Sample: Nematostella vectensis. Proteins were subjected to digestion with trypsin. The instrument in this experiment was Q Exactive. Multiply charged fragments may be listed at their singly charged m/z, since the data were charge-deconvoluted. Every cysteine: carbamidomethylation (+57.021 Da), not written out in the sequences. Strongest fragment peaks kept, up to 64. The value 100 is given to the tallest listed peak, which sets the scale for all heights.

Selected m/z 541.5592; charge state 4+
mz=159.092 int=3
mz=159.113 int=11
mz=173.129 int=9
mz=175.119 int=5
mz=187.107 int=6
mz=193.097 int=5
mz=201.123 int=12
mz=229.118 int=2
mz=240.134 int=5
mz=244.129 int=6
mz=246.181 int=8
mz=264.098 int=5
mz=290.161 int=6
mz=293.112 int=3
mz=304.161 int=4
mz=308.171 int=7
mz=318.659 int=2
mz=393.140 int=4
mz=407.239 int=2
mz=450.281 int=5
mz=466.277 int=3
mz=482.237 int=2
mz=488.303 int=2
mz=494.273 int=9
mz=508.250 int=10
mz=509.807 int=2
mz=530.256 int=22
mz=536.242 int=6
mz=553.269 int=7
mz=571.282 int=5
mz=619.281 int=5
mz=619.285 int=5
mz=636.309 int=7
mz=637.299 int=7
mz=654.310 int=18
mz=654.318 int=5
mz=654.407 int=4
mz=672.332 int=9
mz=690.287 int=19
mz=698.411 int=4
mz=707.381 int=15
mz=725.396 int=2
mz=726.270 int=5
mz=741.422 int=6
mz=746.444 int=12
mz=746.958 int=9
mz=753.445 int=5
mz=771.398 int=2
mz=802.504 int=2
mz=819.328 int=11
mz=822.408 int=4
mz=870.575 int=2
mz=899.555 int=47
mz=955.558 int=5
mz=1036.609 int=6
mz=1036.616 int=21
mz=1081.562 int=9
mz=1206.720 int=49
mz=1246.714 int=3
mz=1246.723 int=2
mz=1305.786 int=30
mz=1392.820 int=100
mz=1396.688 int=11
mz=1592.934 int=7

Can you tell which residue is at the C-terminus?
Lysine [K].

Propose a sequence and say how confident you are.
EKANGATVSVGIHPSKVEIVK 99%

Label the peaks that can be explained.
y2 = 246.181 | y4 = 488.303 | y7 = 802.504 | y8 = 899.555 | y8^2+ = 450.281 | y9 = 1036.616 | y11 = 1206.720 | y12 = 1305.786 | y13 = 1392.820 | y14^2+ = 746.444 | y15 = 1592.934 | b6 = 571.282 | b7 = 672.332 | b8 = 771.398 | y9-H2O^2+ = 509.807 | b2-H2O = 240.134 | b5-H2O = 482.237 | b6-H2O = 553.269 | b7-H2O = 654.318 | internal-VS-CO = 159.113 | internal-TV-CO = 173.129 | internal-VS = 187.107 | internal-TV = 201.123 | internal-VE = 229.118 | internal-SVG = 244.129 | internal-GIH = 308.171 | internal-VGIH = 407.239

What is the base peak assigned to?
It is y13 at m/z 1392.820: the last 13 residues (SVGIHPSKVEIVK), charge 1+.

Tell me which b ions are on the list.
b6, b7 and b8.

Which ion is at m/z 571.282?
The peak at m/z 571.282 belongs to b6, i.e. the first 6 residues (EKANGA), charge 1+.